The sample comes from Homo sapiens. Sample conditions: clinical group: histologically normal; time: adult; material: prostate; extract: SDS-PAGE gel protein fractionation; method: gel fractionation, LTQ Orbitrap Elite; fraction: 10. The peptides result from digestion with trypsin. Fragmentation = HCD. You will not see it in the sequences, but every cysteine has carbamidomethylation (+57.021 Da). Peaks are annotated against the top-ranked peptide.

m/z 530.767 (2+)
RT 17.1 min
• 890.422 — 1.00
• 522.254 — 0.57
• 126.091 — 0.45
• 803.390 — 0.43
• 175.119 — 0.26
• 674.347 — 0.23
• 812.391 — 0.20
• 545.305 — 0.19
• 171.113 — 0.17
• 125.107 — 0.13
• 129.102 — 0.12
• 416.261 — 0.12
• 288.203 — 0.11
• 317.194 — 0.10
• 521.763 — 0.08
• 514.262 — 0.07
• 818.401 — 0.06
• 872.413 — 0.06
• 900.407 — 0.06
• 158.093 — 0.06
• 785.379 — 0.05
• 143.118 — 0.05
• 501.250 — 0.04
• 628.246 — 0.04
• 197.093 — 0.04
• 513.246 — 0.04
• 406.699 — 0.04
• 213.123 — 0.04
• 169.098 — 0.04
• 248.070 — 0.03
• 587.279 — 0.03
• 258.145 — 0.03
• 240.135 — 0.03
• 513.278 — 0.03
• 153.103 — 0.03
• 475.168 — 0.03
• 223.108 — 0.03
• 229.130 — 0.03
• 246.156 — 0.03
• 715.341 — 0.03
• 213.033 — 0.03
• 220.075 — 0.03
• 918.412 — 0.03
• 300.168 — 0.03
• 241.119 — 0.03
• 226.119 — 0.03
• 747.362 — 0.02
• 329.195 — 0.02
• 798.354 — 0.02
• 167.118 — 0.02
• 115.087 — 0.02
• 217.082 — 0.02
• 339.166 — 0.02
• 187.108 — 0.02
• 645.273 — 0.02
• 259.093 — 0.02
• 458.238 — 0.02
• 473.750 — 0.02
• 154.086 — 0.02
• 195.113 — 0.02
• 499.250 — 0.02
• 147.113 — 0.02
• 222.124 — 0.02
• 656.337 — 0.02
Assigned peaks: 143.118 (a1); 158.093 (y1-NH3); 171.113 (b1); 175.119 (y1); 217.082 (internal SE); 229.130 (y2-NH3); 240.135 (b2-H2O); 241.119 (b2-NH3); 246.156 (y2); 258.145 (b2); 259.093 (internal EE); 300.168 (y3-NH3); 317.194 (y3); 416.261 (y4); 475.168 (internal SEEE); 521.763 (precursor-H2O 2+); 522.254 (precursor-NH3 2+); 545.305 (y5); 628.246 (b5-NH3); 645.273 (b5); 656.337 (y6-H2O); 674.347 (y6); 785.379 (y7-H2O); 798.354 (b7-NH3); 803.390 (y7); 872.413 (y8-H2O); 890.422 (y8)
Proposed peptide: [Acetyl]-KSEEEVAAR
Estimated confidence: 0.99
PTMs: acetylation on the N-terminus
Chemical formula: C43H73N13O18
Monoisotopic mass: 1059.5197 Da
Matched intensity: 65%
Bonds covered: 8 of 8
Precursor neutral mass: 1059.519 Da